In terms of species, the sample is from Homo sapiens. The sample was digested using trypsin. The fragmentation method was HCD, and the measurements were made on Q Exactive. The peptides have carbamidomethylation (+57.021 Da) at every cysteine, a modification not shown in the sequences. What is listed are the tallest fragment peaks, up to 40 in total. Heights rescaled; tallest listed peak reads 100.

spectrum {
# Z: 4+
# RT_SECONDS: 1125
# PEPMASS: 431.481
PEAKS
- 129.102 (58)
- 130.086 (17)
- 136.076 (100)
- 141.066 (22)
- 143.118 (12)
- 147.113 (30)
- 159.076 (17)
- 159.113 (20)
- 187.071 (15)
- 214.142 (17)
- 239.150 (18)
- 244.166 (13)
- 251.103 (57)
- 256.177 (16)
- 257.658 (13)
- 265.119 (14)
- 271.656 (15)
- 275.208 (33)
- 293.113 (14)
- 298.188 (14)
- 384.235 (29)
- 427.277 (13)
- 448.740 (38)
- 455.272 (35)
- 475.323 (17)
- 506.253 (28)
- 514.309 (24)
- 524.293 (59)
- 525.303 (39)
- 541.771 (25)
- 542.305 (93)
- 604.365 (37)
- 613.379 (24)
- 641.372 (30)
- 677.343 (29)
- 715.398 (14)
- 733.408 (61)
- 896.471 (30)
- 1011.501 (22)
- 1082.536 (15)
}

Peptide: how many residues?
Residue count: 15.

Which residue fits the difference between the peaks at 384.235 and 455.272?
The residue mass of alanine (A) is 71.037, which matches the gap of 71.037.

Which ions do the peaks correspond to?
y(1)-H2O 129.102, y(1)-NH3 130.086, imm(Y) 136.076, internal AS-H2O 141.066, y(1) 147.113, internal AS 159.076, y(4)^3 159.113, internal AD 187.071, b(2)-NH3 239.150, b(2) 256.177, internal YE-CO 265.119, b(5)^2 271.656, y(2) 275.208, internal YE 293.113, b(3) 384.235, a(4) 427.277, y(7)^2 448.740, b(4) 455.272, y(4) 475.323, y(8)^2 506.253, a(5) 514.309, b(5)-H2O 524.293, y(9)^2 541.771, b(5) 542.305, y(5) 604.365, a(6) 613.379, b(6) 641.372, y(6)-H2O 715.398, y(6) 733.408, y(7) 896.471, y(8) 1011.501, y(9) 1082.536

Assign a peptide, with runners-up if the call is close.
VRQASVADYEETVKK (firm, 99%)

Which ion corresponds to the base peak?
m/z 136.076 is labelled imm(Y), which refers to the immonium ion of tyrosine.

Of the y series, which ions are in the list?
y1, y2, y4, y5, y6, y7, y8 and y9.